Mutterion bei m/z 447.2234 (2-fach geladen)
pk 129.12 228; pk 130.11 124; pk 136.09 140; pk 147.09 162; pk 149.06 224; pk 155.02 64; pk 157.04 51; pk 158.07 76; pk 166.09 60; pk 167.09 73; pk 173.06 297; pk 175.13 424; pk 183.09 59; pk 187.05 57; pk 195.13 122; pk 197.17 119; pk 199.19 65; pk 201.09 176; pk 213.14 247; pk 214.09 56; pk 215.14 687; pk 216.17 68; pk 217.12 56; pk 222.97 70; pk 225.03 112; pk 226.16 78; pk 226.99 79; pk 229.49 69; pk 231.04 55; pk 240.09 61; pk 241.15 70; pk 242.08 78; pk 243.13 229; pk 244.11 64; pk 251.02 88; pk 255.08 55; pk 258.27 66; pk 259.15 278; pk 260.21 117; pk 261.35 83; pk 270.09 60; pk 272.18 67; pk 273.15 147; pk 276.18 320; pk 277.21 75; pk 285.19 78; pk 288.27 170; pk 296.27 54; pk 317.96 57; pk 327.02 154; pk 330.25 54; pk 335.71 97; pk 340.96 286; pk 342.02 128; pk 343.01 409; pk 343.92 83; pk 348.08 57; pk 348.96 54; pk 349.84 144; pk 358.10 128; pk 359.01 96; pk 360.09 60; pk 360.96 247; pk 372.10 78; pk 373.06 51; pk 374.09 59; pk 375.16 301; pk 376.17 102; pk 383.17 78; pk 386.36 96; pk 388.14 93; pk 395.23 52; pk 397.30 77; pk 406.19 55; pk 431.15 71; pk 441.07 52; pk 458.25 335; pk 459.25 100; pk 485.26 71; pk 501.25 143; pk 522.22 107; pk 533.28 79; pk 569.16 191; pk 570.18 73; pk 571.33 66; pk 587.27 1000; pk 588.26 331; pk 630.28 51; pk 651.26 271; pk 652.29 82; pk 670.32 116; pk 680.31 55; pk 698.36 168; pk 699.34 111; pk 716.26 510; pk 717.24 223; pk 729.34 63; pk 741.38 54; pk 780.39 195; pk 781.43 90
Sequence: EIEM[Oxidation]SLR
Reliability: tentative
Competing matches: LEEM[Oxidation]VTR, tentative
Labelled peaks, taking the likeliest candidate:
  175.13 y1+
  288.27 y2+
  375.16 y3+
  522.22 y4+
  651.26 y5+
  243.13 b2+
  372.10 b3+
  158.07 y1-NH3+
  225.03 b2-H2O+
  501.25 b4-H2O+
  215.14 a2+
  376.17 y3+ 13C
  652.29 y5+ 13C

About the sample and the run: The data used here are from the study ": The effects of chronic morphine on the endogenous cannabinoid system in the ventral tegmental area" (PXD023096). Sampled organism(s): Rattus norvegicus. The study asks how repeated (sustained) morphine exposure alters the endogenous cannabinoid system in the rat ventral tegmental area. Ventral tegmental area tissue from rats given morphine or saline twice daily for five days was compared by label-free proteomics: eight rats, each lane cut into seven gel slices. Experimental condition: strain: Sprague Dawley; material: ventral tegmental area tissue; extract: RIPA lysate, SDS-PAGE in-gel trypsin digest. The spectra were recorded on Orbitrap Fusion Lumos. Fragment masses are of low resolution, good to about 0.5 m/z.